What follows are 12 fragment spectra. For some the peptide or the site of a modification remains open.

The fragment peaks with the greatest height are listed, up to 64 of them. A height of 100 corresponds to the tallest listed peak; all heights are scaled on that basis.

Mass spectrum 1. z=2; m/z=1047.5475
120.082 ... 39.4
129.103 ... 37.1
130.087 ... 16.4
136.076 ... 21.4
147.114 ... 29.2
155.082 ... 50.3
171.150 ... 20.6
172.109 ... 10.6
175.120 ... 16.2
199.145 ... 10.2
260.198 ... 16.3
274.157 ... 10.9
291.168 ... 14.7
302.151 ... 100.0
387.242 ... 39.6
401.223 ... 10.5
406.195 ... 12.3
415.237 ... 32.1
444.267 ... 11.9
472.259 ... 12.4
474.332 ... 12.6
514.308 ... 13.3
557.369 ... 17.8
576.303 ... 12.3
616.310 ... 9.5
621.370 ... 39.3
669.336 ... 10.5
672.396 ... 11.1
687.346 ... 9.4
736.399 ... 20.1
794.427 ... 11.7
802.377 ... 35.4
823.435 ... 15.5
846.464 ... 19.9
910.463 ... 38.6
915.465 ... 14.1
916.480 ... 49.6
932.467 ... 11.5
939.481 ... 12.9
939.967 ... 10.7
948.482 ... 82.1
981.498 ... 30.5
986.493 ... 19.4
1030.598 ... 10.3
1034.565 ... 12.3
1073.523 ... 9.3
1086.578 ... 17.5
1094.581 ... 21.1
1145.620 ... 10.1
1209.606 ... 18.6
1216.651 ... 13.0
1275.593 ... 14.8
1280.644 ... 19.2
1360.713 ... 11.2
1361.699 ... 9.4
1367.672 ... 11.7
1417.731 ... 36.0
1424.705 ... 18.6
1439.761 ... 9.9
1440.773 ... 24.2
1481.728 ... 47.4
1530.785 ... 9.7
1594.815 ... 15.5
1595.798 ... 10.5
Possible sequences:
1. VVPGFLGGSADLASSN[Deamidated]M[Oxidation]TLLK: 0.99
Elemental formula: C92H152N22O31S | Theoretical neutral mass: 2093.0715 Da | Measured neutral mass: 2093.080 Da
Peak assignments: 147.114 (y_1); 260.198 (y_2); 474.332 (y_4); 621.370 (y_5); 736.399 (y_6); 823.435 (y_7); 910.463 (y_8); 981.498 (y_9); 1094.581 (y_10); 1209.606 (y_11); 1280.644 (y_12); 1367.672 (y_13); 1424.705 (y_14); 1481.728 (y_15); 1594.815 (y_16); 948.482 (y_19 2+); 199.145 (b_2); 129.103 (y_1-H2O); 130.087 (y_1-NH3); 557.369 (y_5-CH4SO); 672.396 (y_6-CH4SO); 846.464 (y_8-CH4SO); 1145.620 (y_11-CH4SO); 1216.651 (y_12-CH4SO); 1360.713 (y_14-CH4SO); 1417.731 (y_15-CH4SO); 916.480 (y_19-CH4SO 2+); 939.481 (y_19-H2O 2+); 939.967 (y_19-NH3 2+); 171.150 (a_2); 302.151 (internal PGF); 401.223 (internal VPGF); 415.237 (internal PGFL); 472.259 (internal PGFLG); 120.082 (imm. F)

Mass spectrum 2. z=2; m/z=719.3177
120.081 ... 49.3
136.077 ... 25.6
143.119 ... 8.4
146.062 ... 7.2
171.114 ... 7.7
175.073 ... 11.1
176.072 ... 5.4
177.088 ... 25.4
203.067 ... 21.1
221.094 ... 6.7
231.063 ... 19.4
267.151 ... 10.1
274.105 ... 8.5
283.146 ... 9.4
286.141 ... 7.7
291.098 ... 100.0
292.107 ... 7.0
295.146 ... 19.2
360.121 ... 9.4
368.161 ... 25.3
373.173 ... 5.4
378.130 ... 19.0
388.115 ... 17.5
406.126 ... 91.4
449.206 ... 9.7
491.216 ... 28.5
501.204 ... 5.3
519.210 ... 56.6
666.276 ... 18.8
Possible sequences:
1. [Formyl]-FDDLFFYGIDSA: 0.90
Elemental formula: C69H88N12O22 | Theoretical neutral mass: 1436.6136 Da | Measured neutral mass: 1436.621 Da
Peak assignments: 177.088 (y_2); 176.072 (b_1); 291.098 (b_2); 406.126 (b_3); 519.210 (b_4); 666.276 (b_5); 274.105 (y_3-H2O); 388.115 (b_3-H2O); 501.204 (b_4-H2O); 378.130 (a_3); 491.216 (a_4); 143.119 (internal GI-CO); 171.114 (internal GI); 175.073 (internal DS-CO); 203.067 (internal DS); 221.094 (internal YG); 231.063 (internal DD); 267.151 (internal FF-CO); 286.141 (internal GID); 295.146 (internal FF); 368.161 (internal FYG); 373.173 (internal GIDS); 449.206 (internal YGID); 120.081 (imm. F); 136.077 (imm. Y)

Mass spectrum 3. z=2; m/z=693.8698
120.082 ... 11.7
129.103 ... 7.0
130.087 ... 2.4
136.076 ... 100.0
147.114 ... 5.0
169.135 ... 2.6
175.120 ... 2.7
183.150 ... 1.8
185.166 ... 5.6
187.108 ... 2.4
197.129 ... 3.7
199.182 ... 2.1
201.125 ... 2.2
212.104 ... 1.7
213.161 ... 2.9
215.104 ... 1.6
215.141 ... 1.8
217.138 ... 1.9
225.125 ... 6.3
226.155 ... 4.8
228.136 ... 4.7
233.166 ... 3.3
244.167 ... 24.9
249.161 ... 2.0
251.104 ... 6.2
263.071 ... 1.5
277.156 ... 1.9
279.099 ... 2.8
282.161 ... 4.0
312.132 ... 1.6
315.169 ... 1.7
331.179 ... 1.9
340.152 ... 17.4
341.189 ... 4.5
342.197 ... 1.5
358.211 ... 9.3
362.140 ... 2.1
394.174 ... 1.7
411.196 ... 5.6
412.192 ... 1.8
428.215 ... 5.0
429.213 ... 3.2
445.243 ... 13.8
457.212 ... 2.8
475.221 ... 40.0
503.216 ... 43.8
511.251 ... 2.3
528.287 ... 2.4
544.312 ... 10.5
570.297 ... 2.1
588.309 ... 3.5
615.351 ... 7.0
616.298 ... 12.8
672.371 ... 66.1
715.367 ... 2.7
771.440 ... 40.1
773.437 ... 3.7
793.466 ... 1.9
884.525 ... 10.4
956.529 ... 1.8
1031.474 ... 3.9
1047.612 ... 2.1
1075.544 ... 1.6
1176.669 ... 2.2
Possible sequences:
1. [Glu->pyro-Glu]-ELDYLVGAVSNPK: 0.75
Measured neutral mass: 1385.725 Da
Peak assignments: 147.114 (y_1); 244.167 (y_2); 358.211 (y_3); 445.243 (y_4); 544.312 (y_5); 615.351 (y_6); 672.371 (y_7); 771.440 (y_8); 884.525 (y_9); 225.125 (b_2); 340.152 (b_3); 503.216 (b_4); 616.298 (b_5); 715.367 (b_6); 129.103 (y_1-H2O); 130.087 (y_1-NH3); 226.155 (y_2-H2O); 428.215 (y_4-NH3); 197.129 (a_2); 475.221 (a_4); 588.309 (a_5); 185.166 (internal LV-CO); 187.108 (internal VS); 212.104 (internal NP); 213.161 (internal LV); 228.136 (internal VGA); 249.161 (internal YL-CO); 251.104 (internal DY-CO); 277.156 (internal YL); 279.099 (internal DY); 315.169 (internal GAVS); 136.076 (imm. Y)

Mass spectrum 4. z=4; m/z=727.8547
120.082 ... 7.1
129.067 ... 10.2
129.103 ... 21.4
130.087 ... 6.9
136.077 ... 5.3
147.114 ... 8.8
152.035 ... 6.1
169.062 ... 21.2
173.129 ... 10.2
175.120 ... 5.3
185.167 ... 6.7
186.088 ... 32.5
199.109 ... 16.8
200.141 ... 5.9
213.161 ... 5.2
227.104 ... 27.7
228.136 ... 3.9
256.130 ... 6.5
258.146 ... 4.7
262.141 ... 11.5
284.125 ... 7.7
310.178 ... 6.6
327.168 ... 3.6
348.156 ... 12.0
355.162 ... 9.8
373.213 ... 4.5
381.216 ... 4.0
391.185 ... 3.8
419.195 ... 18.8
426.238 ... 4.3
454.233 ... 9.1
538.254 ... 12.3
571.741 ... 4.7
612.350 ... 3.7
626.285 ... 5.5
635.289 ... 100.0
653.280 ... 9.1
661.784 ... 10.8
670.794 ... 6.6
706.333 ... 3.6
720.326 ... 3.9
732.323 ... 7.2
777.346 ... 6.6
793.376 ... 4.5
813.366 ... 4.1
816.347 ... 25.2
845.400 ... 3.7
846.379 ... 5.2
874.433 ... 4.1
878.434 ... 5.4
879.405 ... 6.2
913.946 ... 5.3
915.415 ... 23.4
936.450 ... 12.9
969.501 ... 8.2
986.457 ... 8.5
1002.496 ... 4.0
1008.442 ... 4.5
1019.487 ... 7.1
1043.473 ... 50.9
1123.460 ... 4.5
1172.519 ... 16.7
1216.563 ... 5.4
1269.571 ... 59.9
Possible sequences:
1. R[Methyl]GSGVC[Carbamidomethyl]HDDSGPTVNATTIDELHSLQK: 0.20
2. RGSGVC[Carbamidomethyl]HD[Methyl]DSGPTVNATTIDELHSLQK: 0.05
3. RGSGVC[Carbamidomethyl]HDD[Methyl]SGPTVNATTIDELHSLQK: 0.05
Too few site-determining ions to place the modification firmly.
Measured neutral mass: 2907.390 Da
Peak assignments (best match): 147.114 (y_1); 612.350 (y_5); 969.501 (y_8); 571.741 (b_11 2+); 670.794 (b_13 2+); 720.326 (b_14 2+); 777.346 (b_15 2+); 129.103 (y_1-H2O); 130.087 (y_1-NH3); 258.146 (y_2-NH3); 661.784 (b_13-H2O 2+)

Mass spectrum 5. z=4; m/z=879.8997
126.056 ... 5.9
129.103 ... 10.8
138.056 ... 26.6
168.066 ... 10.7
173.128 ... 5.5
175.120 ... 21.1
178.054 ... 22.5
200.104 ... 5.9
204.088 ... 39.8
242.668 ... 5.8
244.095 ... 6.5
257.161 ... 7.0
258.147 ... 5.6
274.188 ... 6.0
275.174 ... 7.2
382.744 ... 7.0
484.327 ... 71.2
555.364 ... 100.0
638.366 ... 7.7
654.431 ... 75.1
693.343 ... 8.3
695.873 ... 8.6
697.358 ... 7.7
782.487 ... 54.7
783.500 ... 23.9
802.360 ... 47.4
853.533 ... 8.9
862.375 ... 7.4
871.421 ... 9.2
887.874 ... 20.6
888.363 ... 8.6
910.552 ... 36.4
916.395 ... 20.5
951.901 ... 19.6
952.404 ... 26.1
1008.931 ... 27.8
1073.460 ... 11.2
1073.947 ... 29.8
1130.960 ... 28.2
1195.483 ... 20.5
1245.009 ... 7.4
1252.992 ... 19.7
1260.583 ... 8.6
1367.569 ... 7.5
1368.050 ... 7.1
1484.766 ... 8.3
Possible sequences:
1. ATNEPEHEHRDEEEAGANEDEDTGAQVAPIVR at M+1: 0.99
Elemental formula: C142H219N45O60 | Theoretical neutral mass: 3514.5469 Da | Species: Arabidopsis thaliana | Measured neutral mass: 3515.570 Da (M+1 peak)
Peak assignments: 175.120 (y_1); 274.188 (y_2); 484.327 (y_4); 242.668 (y_4 2+); 555.364 (y_5); 654.431 (y_6); 782.487 (y_7); 853.533 (y_8); 910.552 (y_9); 871.421 (y_17 2+); 887.874 (b_15 2+); 916.395 (b_16 2+); 951.901 (b_17 2+); 1008.931 (b_18 2+); 1073.460 (b_19 2+); 1130.960 (b_20 2+); 1195.483 (b_21 2+); 1252.992 (b_22 2+); 888.363 (b_24 3+); 1367.569 (b_25 2+); 257.161 (y_2-NH3); 200.104 (internal AQ); 244.095 (internal NE); 952.404 (b_17 2+ 13C)

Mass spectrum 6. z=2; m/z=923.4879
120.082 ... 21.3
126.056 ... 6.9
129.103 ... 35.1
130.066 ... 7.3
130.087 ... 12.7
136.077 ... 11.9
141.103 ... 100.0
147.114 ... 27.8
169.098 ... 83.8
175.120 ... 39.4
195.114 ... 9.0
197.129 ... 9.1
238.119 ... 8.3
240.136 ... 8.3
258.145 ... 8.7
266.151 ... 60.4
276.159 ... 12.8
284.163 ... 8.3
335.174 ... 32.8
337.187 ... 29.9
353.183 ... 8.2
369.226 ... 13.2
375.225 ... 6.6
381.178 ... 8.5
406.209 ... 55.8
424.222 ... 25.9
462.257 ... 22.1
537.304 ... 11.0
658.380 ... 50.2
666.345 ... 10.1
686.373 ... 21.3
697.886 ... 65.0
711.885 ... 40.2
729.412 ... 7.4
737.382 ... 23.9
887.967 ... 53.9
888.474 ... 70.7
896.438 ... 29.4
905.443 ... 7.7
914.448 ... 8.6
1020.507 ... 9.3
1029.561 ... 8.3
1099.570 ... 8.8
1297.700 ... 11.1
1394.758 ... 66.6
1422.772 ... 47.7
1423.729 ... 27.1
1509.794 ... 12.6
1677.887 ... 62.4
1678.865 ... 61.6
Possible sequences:
1. APPASPPT[Formyl]AAVEAPVSVEK: 0.55
Measured neutral mass: 1844.961 Da
Peak assignments: 147.114 (y_1); 276.159 (y_2); 375.225 (y_3); 462.257 (y_4); 658.380 (y_6); 729.412 (y_7); 1422.772 (y_14); 711.885 (y_14 2+); 1509.794 (y_15); 1677.887 (y_17); 887.967 (y_18 2+); 169.098 (b_2); 266.151 (b_3); 337.187 (b_4); 424.222 (b_5); 129.103 (y_1-H2O); 130.087 (y_1-NH3); 258.145 (y_2-H2O); 406.209 (b_5-H2O); 141.103 (a_2); 195.114 (internal PP); 197.129 (internal PV); 284.163 (internal PVS); 353.183 (internal PPAS); 888.474 (y_18 2+ 13C)

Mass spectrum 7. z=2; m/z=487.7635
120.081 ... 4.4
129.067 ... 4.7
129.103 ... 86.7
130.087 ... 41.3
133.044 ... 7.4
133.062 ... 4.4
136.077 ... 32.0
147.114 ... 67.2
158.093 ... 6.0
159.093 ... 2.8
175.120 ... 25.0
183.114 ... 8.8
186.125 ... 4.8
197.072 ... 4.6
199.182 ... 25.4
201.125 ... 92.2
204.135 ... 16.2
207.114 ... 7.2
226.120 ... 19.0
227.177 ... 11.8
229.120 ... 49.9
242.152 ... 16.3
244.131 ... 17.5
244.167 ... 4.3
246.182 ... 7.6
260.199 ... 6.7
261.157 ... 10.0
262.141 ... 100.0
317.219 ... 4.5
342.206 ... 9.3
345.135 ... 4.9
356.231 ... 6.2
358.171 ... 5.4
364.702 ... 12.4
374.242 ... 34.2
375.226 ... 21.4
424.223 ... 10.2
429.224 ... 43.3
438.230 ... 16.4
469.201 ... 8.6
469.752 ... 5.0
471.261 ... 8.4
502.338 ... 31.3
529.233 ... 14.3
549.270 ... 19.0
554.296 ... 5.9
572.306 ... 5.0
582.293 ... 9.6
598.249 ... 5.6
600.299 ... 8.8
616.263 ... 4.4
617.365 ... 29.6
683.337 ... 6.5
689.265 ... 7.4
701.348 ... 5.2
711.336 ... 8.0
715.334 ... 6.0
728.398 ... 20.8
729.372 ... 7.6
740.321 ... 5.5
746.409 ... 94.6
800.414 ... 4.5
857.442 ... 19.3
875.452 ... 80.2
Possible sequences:
1. VEEDKGGIK: 0.99
Elemental formula: C41H71N11O16 | Theoretical neutral mass: 973.5080 Da | Measured neutral mass: 973.512 Da
Peak assignments: 147.114 (y_1); 260.199 (y_2); 317.219 (y_3); 374.242 (y_4); 502.338 (y_5); 617.365 (y_6); 746.409 (y_7); 875.452 (y_8); 438.230 (y_8 2+); 229.120 (b_2); 715.334 (b_7); 358.171 (b_7 2+); 129.103 (y_1-H2O); 130.087 (y_1-NH3); 356.231 (y_4-H2O); 728.398 (y_7-H2O); 364.702 (y_7-H2O 2+); 857.442 (y_8-H2O); 429.224 (y_8-H2O 2+); 201.125 (a_2); 186.125 (internal KG); 244.131 (internal DK)

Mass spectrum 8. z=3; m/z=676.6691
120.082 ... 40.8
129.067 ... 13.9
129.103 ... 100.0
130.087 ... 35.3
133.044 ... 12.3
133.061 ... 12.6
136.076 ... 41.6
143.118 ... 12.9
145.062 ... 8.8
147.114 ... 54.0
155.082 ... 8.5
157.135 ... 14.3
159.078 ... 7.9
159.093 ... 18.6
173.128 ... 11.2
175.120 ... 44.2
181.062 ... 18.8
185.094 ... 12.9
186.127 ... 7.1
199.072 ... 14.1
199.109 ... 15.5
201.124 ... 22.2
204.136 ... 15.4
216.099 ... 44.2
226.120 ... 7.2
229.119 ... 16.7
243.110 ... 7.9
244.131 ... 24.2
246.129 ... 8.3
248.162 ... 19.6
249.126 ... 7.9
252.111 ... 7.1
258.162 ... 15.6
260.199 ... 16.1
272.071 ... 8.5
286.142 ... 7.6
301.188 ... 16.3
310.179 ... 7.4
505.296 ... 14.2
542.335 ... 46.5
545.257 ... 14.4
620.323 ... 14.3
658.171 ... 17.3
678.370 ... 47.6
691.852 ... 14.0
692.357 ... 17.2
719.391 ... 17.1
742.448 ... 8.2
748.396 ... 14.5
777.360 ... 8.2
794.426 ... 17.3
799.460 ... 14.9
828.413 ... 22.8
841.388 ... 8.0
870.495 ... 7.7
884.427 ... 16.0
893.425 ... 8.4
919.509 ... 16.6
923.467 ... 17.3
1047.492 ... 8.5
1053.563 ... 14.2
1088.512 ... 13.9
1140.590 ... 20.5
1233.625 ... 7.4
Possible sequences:
1. SGVEC[Carbamidomethyl]LNQSSSHSLPNALK: 0.99
Elemental formula: C83H138N26O31S | Theoretical neutral mass: 2026.9742 Da | Species: Arabidopsis thaliana | Measured neutral mass: 2026.985 Da
Peak assignments: 147.114 (y_1); 260.199 (y_2); 542.335 (y_5); 742.448 (y_7); 1053.563 (y_10); 1140.590 (y_11); 691.852 (y_13 2+); 748.396 (y_14 2+); 828.413 (y_15 2+); 145.062 (b_2); 244.131 (b_3); 129.103 (y_1-H2O); 130.087 (y_1-NH3); 884.427 (y_16-NH3 2+); 226.120 (b_3-H2O); 286.142 (internal GVE); 133.044 (imm. C(cam)); 692.357 (y_13 2+ 13C)

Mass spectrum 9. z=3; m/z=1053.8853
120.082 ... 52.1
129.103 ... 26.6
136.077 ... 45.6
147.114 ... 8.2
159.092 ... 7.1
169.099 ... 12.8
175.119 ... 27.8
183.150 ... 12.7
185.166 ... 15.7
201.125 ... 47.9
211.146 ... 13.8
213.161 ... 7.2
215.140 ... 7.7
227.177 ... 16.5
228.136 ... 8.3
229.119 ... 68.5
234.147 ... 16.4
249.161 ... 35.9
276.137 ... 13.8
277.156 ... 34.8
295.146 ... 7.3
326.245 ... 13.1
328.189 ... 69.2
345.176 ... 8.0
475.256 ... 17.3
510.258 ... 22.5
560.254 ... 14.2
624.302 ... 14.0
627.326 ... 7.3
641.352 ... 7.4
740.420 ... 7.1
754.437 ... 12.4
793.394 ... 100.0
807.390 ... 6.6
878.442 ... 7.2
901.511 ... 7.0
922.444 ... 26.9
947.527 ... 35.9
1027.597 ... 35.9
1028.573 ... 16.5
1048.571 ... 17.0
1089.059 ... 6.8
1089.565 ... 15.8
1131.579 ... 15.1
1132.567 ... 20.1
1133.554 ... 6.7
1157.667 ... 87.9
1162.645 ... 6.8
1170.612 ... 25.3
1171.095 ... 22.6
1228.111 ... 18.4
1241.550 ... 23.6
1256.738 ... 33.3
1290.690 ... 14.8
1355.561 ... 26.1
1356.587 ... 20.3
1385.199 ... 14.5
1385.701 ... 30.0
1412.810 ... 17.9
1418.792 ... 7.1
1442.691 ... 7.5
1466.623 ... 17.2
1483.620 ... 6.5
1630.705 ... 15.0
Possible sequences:
1. LYISNLDYGVMNEDIKELFAEVGELKR at M+1: 0.90
Elemental formula: C142H224N34O45S | Theoretical neutral mass: 3157.6006 Da | Measured neutral mass: 3158.634 Da (M+1 peak)
Peak assignments: 175.119 (y_1); 901.511 (y_8); 1048.571 (y_9); 1290.690 (y_11); 1418.792 (y_12); 1089.059 (y_19 2+); 1170.612 (y_20 2+); 1228.111 (y_21 2+); 1385.199 (y_24 2+); 277.156 (b_2); 249.161 (a_2); 120.082 (imm. F); 136.077 (imm. Y); 1089.565 (y_19 2+ 13C); 1385.701 (y_24 2+ 13C)

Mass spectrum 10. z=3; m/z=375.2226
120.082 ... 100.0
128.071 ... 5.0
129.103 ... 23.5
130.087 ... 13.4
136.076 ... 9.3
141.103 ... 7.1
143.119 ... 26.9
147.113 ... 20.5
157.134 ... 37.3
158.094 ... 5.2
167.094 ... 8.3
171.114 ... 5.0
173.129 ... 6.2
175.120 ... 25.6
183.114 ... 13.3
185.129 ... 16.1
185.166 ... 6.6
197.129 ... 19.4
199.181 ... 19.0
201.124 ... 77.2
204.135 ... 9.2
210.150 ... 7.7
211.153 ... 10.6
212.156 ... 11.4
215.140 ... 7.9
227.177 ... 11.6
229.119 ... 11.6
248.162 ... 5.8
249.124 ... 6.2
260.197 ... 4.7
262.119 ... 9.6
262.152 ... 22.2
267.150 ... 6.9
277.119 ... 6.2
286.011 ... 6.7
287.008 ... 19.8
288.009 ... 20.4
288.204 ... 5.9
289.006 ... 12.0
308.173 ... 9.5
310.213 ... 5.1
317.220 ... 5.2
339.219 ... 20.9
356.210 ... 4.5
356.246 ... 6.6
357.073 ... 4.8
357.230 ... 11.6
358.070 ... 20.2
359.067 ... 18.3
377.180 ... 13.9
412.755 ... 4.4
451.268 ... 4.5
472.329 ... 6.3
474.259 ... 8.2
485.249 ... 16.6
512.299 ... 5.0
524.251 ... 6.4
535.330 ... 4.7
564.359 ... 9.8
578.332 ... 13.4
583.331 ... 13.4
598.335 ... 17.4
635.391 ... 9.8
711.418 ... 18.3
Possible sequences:
1. DLALIIH[Carbamidomethyl]GSK: 0.70
Measured neutral mass: 1122.646 Da
Peak assignments: 147.113 (y_1); 485.249 (y_4); 598.335 (y_5); 711.418 (y_6); 356.210 (y_6 2+); 412.755 (y_7 2+); 229.119 (b_2); 129.103 (y_1-H2O); 130.087 (y_1-NH3); 201.124 (a_2)

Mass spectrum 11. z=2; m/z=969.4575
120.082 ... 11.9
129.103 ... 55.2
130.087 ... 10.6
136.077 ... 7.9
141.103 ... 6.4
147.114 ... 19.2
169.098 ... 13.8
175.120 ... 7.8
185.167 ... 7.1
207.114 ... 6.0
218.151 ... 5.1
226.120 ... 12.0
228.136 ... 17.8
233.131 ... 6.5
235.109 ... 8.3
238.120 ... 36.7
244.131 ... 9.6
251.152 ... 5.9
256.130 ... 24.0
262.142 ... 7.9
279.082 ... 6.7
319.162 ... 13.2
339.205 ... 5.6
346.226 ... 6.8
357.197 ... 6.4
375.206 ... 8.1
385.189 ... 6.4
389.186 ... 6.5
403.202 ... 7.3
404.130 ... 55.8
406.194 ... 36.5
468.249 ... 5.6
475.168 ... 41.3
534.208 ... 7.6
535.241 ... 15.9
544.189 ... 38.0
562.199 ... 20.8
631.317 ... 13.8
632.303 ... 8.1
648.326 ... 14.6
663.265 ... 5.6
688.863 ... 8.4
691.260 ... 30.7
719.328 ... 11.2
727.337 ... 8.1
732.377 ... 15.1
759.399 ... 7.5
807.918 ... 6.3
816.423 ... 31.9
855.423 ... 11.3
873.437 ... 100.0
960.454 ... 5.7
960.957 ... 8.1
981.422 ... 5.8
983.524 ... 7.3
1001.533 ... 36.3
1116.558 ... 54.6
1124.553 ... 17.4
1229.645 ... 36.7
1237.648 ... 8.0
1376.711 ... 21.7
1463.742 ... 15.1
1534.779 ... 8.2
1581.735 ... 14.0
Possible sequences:
1. C[Pyro-carbamidomethyl]YPASFIDKPQLESGDK: 0.75
Measured neutral mass: 1936.900 Da
Peak assignments: 147.114 (y_1); 262.142 (y_2); 319.162 (y_3); 406.194 (y_4); 535.241 (y_5); 648.326 (y_6); 873.437 (y_8); 1001.533 (y_9); 1116.558 (y_10); 1229.645 (y_11); 1376.711 (y_12); 688.863 (y_12 2+); 1463.742 (y_13); 732.377 (y_13 2+); 1534.779 (y_14); 816.423 (y_15 2+); 404.130 (b_3); 475.168 (b_4); 562.199 (b_5); 129.103 (y_1-H2O); 130.087 (y_1-NH3); 244.131 (y_2-H2O); 855.423 (y_8-H2O); 983.524 (y_9-H2O); 807.918 (y_15-NH3 2+); 544.189 (b_5-H2O); 691.260 (b_6-H2O); 279.082 (a_2); 534.208 (a_5); 960.454 (prec-H2O 2+); 960.957 (prec-NH3 2+); 141.103 (internal PA-CO); 169.098 (internal PA); 207.114 (internal SF-CO); 226.120 (internal PQ); 235.109 (internal SF); 238.120 (internal PAS-H2O); 256.130 (internal PAS); 339.205 (internal PQL); 403.202 (internal PASF); 468.249 (internal PQLE); 631.317 (internal PASFID); 120.082 (imm. F); 136.077 (imm. Y)

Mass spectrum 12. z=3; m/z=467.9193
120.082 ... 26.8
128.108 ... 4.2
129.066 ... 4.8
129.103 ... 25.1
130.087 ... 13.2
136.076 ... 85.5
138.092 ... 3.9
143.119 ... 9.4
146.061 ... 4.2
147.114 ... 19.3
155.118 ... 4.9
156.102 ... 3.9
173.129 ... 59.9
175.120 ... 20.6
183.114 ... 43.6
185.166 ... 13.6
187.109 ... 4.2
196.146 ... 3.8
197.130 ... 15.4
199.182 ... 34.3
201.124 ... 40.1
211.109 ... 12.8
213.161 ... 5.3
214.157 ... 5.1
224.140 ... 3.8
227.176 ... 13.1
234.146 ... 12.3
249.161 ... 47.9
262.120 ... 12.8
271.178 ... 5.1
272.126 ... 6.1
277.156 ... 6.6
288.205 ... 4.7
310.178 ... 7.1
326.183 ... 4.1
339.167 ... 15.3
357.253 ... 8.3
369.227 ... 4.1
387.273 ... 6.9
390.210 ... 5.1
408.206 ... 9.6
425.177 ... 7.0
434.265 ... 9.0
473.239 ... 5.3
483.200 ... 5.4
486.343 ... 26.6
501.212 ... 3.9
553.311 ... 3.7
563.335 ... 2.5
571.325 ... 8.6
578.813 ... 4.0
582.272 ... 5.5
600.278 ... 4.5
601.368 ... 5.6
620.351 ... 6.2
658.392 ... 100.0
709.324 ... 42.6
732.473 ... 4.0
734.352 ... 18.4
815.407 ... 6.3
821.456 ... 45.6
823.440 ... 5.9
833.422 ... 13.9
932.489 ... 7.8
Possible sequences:
1. EVQLVS[Formyl]FHTVSK: 0.90
Elemental formula: C63H100N16O20 | Theoretical neutral mass: 1400.7300 Da | Species: Arabidopsis thaliana | Measured neutral mass: 1400.736 Da
Peak assignments: 147.114 (y_1); 234.146 (y_2); 434.265 (y_4); 571.325 (y_5); 833.422 (y_7); 932.489 (y_8); 129.103 (y_1-H2O); 130.087 (y_1-NH3); 553.311 (y_5-H2O); 815.407 (y_7-H2O); 408.206 (y_7-H2O 2+); 578.813 (y_10-NH3 2+); 211.109 (b_2-H2O); 339.167 (b_3-H2O); 201.124 (a_2); 501.212 (internal S[Formyl]FHT); 120.082 (imm. F)

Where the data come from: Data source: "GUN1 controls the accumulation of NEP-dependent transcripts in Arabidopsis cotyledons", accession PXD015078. In terms of species, the sample is from Arabidopsis thaliana. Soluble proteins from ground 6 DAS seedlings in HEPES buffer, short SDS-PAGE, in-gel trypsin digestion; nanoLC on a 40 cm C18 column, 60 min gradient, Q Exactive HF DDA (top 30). Proteins were cut into peptides with trypsin.